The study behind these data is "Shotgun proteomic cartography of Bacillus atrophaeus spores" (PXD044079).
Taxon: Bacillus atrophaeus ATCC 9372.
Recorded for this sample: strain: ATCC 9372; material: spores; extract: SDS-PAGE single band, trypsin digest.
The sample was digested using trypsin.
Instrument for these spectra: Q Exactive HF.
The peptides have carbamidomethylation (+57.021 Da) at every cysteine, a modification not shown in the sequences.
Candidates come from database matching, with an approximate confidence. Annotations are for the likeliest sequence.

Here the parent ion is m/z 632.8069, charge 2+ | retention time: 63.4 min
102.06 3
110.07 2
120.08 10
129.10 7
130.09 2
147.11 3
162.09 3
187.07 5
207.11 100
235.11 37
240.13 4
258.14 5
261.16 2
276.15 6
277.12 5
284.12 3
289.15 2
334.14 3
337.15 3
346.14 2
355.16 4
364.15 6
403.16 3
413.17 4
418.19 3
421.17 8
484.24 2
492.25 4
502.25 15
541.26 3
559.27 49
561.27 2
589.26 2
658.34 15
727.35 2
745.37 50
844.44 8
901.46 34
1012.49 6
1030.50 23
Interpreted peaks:
mz,ion
102.06,immonium E
120.08,immonium F
129.10,y(1)-18
130.09,y(1)-17
147.11,y(1)
187.07,internal-EG
207.11,a(2)
235.11,b(2)
258.14,y(2)-18
276.15,y(2)
277.12,internal-FE
284.12,internal-GPE
334.14,internal-FEG
346.14,b(3)-18
364.15,b(3)
403.16,b(4)-18
413.17,internal-GPEE
421.17,b(4)
484.24,y(4)-18
502.25,y(4)
541.26,y(5)-18
559.27,y(5)
589.26,b(6)-18
658.34,y(6)
745.37,y(7)
844.44,y(8)
901.46,y(9)
1012.49,y(10)-18
1030.50,y(10)
ID: SFEGVSVGPEEK
ID confidence: 99%
Calculated mass: 1263.5983 Da
Matched intensity: 93%
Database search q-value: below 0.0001
Source protein: Acyl-CoA dehydrogenase (BATR1942_02810, A0ABM5LUK9)
Precursor neutral mass: 1263.599 Da